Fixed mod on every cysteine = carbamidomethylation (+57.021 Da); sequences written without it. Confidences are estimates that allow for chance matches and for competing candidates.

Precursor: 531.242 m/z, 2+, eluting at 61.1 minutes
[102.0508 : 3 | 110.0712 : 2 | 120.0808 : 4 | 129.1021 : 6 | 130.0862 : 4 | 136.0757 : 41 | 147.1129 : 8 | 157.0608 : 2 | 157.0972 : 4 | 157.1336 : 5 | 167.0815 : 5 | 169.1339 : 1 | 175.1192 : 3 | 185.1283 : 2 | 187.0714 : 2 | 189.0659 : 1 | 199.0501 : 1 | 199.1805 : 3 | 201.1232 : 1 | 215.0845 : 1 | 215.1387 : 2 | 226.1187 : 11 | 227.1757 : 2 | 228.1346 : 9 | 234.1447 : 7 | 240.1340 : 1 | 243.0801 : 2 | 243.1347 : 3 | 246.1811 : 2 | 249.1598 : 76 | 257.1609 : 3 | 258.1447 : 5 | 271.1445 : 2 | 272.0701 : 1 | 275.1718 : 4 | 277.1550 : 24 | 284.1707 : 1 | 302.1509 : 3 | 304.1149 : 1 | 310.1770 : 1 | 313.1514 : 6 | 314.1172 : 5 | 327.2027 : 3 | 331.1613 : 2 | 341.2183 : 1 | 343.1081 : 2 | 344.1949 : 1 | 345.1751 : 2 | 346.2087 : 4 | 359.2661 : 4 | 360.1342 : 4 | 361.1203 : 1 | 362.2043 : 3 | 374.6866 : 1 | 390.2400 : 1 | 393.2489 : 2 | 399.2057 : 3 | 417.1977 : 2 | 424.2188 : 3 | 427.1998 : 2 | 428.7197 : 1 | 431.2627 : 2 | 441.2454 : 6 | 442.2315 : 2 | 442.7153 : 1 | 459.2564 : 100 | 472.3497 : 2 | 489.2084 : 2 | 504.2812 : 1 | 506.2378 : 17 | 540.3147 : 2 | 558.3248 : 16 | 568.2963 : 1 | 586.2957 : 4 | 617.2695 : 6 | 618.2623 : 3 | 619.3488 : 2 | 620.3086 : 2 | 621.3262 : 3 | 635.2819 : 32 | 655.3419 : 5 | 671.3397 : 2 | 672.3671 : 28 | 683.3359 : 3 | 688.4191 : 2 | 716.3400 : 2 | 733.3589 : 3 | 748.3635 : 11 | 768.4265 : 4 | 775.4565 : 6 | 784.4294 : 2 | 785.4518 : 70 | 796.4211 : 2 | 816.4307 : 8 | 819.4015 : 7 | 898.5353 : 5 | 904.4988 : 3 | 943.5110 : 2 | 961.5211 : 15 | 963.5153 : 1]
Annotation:
m/z 147.1129: y_1
m/z 275.1718: y_2
m/z 346.2087: y_3
m/z 506.2378: y_4
m/z 635.2819: y_5
m/z 748.3635: y_6
m/z 374.6866: y_6(2+)
m/z 819.4015: y_7
m/z 243.0801: b_2
m/z 314.1172: b_3
m/z 427.1998: b_4
m/z 129.1021: y_1-18
m/z 130.0862: y_1-17
m/z 257.1609: y_2-18
m/z 258.1447: y_2-17
m/z 489.2084: y_4-17
m/z 617.2695: y_5-18
m/z 215.0845: a_2
m/z 399.2057: a_4
Sequence: (-17.03)-QMALECAQK
Confidence: secure, 99%
Explained intensity: 18%; Bond coverage: 7 of 8

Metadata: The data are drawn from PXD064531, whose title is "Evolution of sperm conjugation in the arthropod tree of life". Proteolysis: trypsin. What were the spectra measured on? Orbitrap Fusion Lumos.